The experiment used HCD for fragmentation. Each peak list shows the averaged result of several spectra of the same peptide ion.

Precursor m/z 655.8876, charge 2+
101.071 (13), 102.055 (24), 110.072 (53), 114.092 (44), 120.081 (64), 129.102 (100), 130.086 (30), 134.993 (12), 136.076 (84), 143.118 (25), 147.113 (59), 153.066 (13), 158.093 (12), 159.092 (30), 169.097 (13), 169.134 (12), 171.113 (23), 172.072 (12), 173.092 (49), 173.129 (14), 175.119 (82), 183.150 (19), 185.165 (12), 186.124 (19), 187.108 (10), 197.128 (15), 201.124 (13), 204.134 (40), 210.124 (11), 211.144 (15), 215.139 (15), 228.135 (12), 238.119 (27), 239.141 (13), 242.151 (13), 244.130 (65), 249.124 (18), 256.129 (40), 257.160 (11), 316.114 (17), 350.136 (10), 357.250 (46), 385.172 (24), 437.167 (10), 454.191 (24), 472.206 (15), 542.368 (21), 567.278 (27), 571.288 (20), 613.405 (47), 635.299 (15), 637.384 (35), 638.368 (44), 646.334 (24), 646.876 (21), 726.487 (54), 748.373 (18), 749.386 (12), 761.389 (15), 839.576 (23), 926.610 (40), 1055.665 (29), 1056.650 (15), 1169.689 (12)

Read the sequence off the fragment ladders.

At charge 2+, a precursor m/z of 655.8876 gives a neutral mass of 1309.761 Da.

Series: y; read from: C-terminus; start: water plus a proton (19.018):
y1 147.113: +128.095 = K
y3 357.250: +210.137 = tentatively L/I + P, order unknown
y5 542.368: +185.118 = tentatively G + K, order unknown
y6 613.405: +71.037 = A
y7 726.487: +113.082 = L/I
y8 839.576: +113.089 = L/I
y9 926.610: +87.034 = S
y11 1169.689: +243.079 = tentatively D + Q, or E + N, order unknown
MH+ exceeds the last y ion by 141.08, corresponding to V with the terminal +42.01

The b series is read from the N-terminus and starts from a proton (1.007):
b? 256.129: +255.122 = a gap, left open
b? 385.172: +129.043 = E
b? 472.206: +87.034 = S

Across the two ladders, b 256.129 to the complement of y 1169.689: 114.04 = N

That gives (ac)-VNESLLA<185.118><210.137>K; these steps do not settle the rest. Each L may be isoleucine.

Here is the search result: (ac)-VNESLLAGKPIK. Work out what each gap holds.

GK accounts for the 185.118 gap (calc. 185.116).
PI accounts for the 210.137 gap (calc. 210.137).
Total: 1309.761 Da calculated, 1309.761 Da from the precursor.

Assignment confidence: confident
Marked peaks:
ion	m/z
imm(E)	102.06
a1	114.09
y1-18	129.10
y1-17	130.09
y1	147.11
a2	228.14
b2-18	238.12
internal LAG	242.15
b2	256.13
internal AGK	257.16
y3	357.25
b3	385.17
b4-18	454.19
b4	472.21
y5	542.37
b5-18	567.28
y6	613.41
precursor-18^2	646.88
y7	726.49
y8	839.58
y9	926.61
y11	1169.69